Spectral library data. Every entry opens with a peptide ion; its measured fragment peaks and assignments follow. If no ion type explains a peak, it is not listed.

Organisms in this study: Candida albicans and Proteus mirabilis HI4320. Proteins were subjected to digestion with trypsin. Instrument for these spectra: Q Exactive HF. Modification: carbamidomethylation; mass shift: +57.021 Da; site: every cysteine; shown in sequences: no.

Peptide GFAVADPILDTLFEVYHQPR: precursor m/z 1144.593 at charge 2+
120.08 340 Imm-F
136.08 105 Imm-Y
175.12 158 y1
177.10 286 a2
205.10 637 b2
272.17 300 y2
276.13 999 b3
326.17 165 int(DPI)
347.21 113 a4
375.20 97 b4
383.19 125 int(VADP)
400.23 181 y3
439.26 176 int(DPIL)
537.29 180 y4
700.35 215 y5
799.42 214 y6
1075.52 224 y8
1188.62 115 y9
1289.65 261 y10
1404.69 198 y11
1517.76 176 y12
1727.93 396 y14
Reliability: almost certain, 99%

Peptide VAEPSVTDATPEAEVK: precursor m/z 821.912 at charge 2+
129.10 362 y1-H2O
143.12 417 a2
147.11 154 y1
171.11 618 b2
246.18 163 y2
266.15 310 int(PSV-H2O)
284.16 163 int(PSV)
298.14 202 int(AEP)
300.16 243 b3
427.18 367 int(PEAE)
446.26 248 y4
500.24 156 int(PSVTD)
526.25 143 int(PEAEV)
672.36 999 y6
773.41 210 y7
959.47 232 y9
1060.52 471 y10
1343.66 135 y13
Reliability: almost certain, 99%

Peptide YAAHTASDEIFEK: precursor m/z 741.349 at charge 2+
120.08 999 Imm-F
129.10 646 y1-H2O
130.09 558 y1-NH3
136.08 476 Imm-Y
147.11 677 y1
181.11 226 int(AH-CO)
207.11 384 a2
209.10 506 int(AH)
221.10 82 int(HT-H2O)
235.11 523 b2
239.11 191 int(HT)
245.08 56 int(DE)
249.12 189 int(FE-CO)
258.14 567 y2-H2O
261.16 83 int(IF)
276.15 354 y2
277.12 100 int(FE)
292.14 76 int(AHT-H2O)
310.15 145 int(AHT)
403.15 64 int(ASDE)
415.21 385 a4
423.22 649 y3
434.21 71 y7++
443.20 231 b4
526.24 70 b5-H2O
536.31 111 y4
544.25 127 b5
597.28 55 b6-H2O
615.29 126 b6
665.35 119 y5
799.33 99 b8-H2O
817.35 139 b8
867.41 144 y7
928.37 202 b9-H2O
938.45 279 y8
946.39 442 b9
1039.50 347 y9
1041.47 87 b10-H2O
1059.46 168 b10
Reliability: almost certain, 99%

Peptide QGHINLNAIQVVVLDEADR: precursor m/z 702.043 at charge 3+
157.13 141 int(AI-CO)
158.09 211 a2
171.15 102 int(VV-CO)
175.12 999 y1
185.13 118 int(AI)
199.14 174 int(VV)
200.14 151 int(IN-CO)
201.12 130 int(LD-CO)
228.13 243 int(IN)
229.12 134 int(LD)
242.15 196 int(IQ)
273.12 110 y2-NH3
361.18 362 y3
389.20 119 b7++
436.23 143 b4
490.23 617 y4
533.24 210 b5-NH3
550.27 113 b5
605.25 415 y5
646.33 118 b6-NH3
663.35 262 b6
718.34 599 y6
777.40 167 b7
817.40 972 y7
831.41 326 b8-NH3
848.44 662 b8
916.47 602 y8
961.51 243 b9
1015.54 300 y9
1126.56 320 y10-NH3
1143.61 153 y10
Reliability: almost certain, 99%